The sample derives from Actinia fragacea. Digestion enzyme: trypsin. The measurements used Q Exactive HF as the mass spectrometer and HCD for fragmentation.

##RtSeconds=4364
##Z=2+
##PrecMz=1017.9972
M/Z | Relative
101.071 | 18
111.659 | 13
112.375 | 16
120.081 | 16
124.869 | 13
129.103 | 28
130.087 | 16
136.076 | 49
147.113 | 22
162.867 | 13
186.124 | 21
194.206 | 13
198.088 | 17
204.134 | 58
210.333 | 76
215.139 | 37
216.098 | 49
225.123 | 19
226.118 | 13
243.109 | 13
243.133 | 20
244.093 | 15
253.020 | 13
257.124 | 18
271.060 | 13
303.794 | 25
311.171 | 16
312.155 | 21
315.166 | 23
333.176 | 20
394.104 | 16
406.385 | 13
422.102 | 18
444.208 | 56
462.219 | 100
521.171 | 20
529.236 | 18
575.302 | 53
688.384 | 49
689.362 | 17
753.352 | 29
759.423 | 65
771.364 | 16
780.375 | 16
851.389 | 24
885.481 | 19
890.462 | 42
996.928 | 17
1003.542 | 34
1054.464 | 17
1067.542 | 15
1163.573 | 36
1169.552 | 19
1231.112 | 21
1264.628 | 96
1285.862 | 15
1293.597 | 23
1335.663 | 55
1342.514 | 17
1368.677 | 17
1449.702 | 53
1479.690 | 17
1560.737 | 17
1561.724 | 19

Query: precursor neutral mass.
2033.980 Da, which is the difference m/z − 1.00728 multiplied by 2.

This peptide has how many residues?
Its length is 18 residues.

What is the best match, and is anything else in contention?
ELSQQNATC(+57.02)LMALIEEGK
Estimated confidence: 99%

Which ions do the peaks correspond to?
- 101.071: Imm-Q
- 129.103: y1-H2O
- 130.087: y1-NH3
- 147.113: y1
- 186.124: y2-H2O
- 198.088: int SQ-H2O
- 204.134: y2
- 215.139: a2
- 216.098: int SQ
- 225.123: b2-H2O
- 243.109: int QN
- 243.133: b2
- 257.124: int QQ
- 312.155: b3-H2O
- 315.166: y3-H2O
- 333.176: y3
- 444.208: y4-H2O
- 462.219: y4
- 575.302: y5
- 688.384: y6
- 753.352: b7-H2O
- 759.423: y7
- 771.364: b7
- 780.375: y14-H2O²⁺
- 890.462: y8
- 1003.542: y9
- 1163.573: y10
- 1264.628: y11
- 1335.663: y12
- 1449.702: y13
- 1560.737: y14-NH3

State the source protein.
RNA-binding protein RO60 (LOC116296927, A0A6P8HZQ9, Actinia tenebrosa), residues 69 to 86.